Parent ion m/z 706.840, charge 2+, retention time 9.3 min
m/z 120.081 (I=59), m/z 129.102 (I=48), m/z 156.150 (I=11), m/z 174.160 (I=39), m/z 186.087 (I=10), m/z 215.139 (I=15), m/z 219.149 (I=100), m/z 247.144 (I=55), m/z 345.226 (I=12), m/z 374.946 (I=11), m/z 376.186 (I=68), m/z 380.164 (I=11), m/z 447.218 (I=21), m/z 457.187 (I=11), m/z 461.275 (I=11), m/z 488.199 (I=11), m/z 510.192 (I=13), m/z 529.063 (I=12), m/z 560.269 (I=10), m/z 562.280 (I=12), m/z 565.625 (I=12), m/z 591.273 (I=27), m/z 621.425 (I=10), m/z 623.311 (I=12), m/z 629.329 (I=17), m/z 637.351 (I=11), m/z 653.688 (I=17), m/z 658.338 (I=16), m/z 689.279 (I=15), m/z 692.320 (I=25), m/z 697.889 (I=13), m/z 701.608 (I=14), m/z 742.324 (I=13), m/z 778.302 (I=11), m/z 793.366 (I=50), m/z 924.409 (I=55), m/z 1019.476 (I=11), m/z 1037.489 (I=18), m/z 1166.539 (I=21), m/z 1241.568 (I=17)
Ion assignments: 120.081 immonium F, 129.102 y1-18, 186.087 int NA, 219.149 a2, 247.144 b2, 376.186 b3, 447.218 y4, 591.273 y6, 692.320 y7, 793.366 y8, 924.409 y9, 1019.476 y10-18, 1037.489 y10, 1166.539 y11
Candidates: {"FVELMTTGSDNAK": "99%"}
Modifications: none
Molecular formula: C60H97N15O22S
Theoretical neutral mass: 1411.6653 Da
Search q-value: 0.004
From protein: Tetraspanin (Tsp42Ee, Q8SY17)

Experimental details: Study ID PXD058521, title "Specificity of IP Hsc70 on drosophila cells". Sample origin: Drosophila melanogaster. Conditions of this sample: material: cells. The proteins had been digested by trypsin. These are HCD spectra acquired on Q Exactive HF.